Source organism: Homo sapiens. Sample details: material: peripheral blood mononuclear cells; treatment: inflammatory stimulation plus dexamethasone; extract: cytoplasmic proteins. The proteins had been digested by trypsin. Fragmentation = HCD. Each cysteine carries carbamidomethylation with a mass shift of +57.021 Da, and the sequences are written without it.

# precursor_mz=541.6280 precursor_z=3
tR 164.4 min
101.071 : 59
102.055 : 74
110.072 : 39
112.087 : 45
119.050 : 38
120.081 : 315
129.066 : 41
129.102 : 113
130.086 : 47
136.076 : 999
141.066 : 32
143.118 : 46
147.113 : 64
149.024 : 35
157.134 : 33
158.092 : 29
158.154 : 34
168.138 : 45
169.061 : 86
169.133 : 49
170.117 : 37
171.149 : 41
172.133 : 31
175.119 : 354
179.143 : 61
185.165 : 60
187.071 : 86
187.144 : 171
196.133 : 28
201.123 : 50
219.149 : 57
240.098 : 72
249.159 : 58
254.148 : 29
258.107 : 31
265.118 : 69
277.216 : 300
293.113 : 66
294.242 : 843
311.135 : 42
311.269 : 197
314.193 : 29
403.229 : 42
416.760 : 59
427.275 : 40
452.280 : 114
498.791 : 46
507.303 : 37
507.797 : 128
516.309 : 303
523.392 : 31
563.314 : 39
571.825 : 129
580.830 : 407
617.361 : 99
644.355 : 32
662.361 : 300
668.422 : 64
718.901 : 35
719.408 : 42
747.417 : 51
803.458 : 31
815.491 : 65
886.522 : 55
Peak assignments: 175.119 -> y1, 416.760 -> y6²⁺, 452.280 -> y7²⁺, 516.309 -> y8²⁺, 580.830 -> y9²⁺, 662.361 -> y10²⁺, 718.901 -> y11²⁺, 747.417 -> y12²⁺, 187.071 -> b2, 158.092 -> y1-NH3, 314.193 -> y2-NH3, 427.275 -> y3-NH3, 668.422 -> y5-NH3, 815.491 -> y6-NH3, 886.522 -> y7-NH3, 507.797 -> y8-NH3²⁺, 571.825 -> y9-H2O²⁺, 169.061 -> b2-H2O, 102.055 -> a1, 240.098 -> int. EQ-H2O, 258.107 -> int. EQ, 265.118 -> int. YE-CO, 293.113 -> int. YE, 101.071 -> Q immonium, 112.087 -> R-NH3 immonium, 120.081 -> F immonium, 136.076 -> Y immonium, 719.408 -> y11²⁺ 13C
Likeliest peptide: EGLYEQAFQLLRR
Conf.: firm, 99%
PTMs: none
Calculated mass: 1621.8576 Da
Error: +2.8 ppm
Bond coverage: 8 of 12
Source protein: Tumor necrosis factor receptor type 1-associated DEATH domain protein (TRADD, Q15628)
Position in protein: 259-271
Organism: Homo sapiens
Neutral mass: 1621.862 Da
Order not shown by the fragments: F8-R12